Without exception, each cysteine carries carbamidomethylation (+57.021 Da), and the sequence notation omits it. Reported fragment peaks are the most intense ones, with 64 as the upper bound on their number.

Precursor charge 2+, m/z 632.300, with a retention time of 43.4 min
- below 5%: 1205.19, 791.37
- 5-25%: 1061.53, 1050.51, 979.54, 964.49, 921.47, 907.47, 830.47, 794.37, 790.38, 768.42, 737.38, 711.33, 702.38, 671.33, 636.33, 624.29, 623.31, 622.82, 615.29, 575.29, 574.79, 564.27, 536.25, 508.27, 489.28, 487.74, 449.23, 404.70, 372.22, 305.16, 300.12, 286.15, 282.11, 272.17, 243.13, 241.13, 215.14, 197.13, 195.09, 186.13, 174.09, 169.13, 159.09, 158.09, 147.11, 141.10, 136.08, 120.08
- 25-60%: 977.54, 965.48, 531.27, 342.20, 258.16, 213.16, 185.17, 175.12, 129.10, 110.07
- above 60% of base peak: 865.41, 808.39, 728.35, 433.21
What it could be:
1) N(deam)SPVHGYWFR (confidence 99%)
Monoisotopic mass: 1262.5833 Da; Intensity explained: 46%; Backbone bonds with an ion: 8 of 9; Species: Homo sapiens; Residues whose order the peaks leave open: W8-F9
Fragment assignments:
110.07  H immonium
120.08  F immonium
136.08  Y immonium
158.09  y1-NH3
159.09  W immonium
169.13  int PV-CO
175.12  y1
195.09  int HG
197.13  int PV
282.11  b3-H2O
300.12  b3
305.16  y2-NH3
433.21  y6++
508.27  y3
531.27  y8++
536.25  b5
574.79  y9++
575.29  y9++ isotope
671.33  y4
711.33  y5-NH3
728.35  y5
865.41  y6
964.49  y7
1061.53  y8

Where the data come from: The sample derives from Homo sapiens. The sample was digested using trypsin. Fragmentation | HCD.